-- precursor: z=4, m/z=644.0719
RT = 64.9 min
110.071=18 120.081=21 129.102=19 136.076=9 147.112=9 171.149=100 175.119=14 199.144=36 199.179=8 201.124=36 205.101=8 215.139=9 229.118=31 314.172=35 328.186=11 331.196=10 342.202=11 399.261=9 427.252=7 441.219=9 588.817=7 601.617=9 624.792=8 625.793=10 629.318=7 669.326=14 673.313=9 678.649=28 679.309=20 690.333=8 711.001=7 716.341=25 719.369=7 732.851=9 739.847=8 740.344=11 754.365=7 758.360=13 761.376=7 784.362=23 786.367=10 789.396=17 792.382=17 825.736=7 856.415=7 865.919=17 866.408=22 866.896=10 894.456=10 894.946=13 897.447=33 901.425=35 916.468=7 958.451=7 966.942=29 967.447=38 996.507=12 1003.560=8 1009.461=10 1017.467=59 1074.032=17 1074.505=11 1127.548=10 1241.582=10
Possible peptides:
  VVDLLTMASQHHNMVLDVEHER (0.99)
Molecular formula: C109H177N33O35S2 | Theoretical neutral mass: 2572.2526 Da | Matched intensity: 66% | Source protein: E3 ubiquitin-protein ligase UBR3 (Ubr3, Q5U430) | Taxon: Mus musculus | Precursor neutral mass: 2572.258 Da | Order taken from the database: S9-Q10, V18-E19, H20-E21
Fragment matches: 110.071 (immonium H) | 171.149 (a2) | 175.119 (y1) | 199.144 (b2) | 201.124 (internal DL-CO) | 215.139 (internal LT) | 229.118 (internal DL) | 314.172 (b3) | 328.186 (internal VDL) | 342.202 (internal DLL) | 399.261 (a4) | 427.252 (b4) | 441.219 (y3) | 669.326 (y5) | 678.649 (y17+++) | 716.341 (y18+++) | 758.360 (y12++) | 784.362 (y6) | 789.396 (b14++) | 792.382 (y20+++) | 865.919 (y14++) | 897.447 (y7) | 901.425 (y15++) | 966.942 (y16++) | 967.447 (y16++ isotope) | 996.507 (y8) | 1017.467 (y17++) | 1127.548 (y9) | 1241.582 (y10)

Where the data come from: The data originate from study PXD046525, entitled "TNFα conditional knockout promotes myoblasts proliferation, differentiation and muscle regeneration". Source species: Mus musculus. Sample conditions: material: primary myoblasts; genotype: floxed control (Tnf flox); time: 2 days differentiation; extract: cytoplasmic protein fraction. Protein cleavage by trypsin. Tandem mass spectra were obtained on Orbitrap Exploris 480 by means of HCD fragmentation.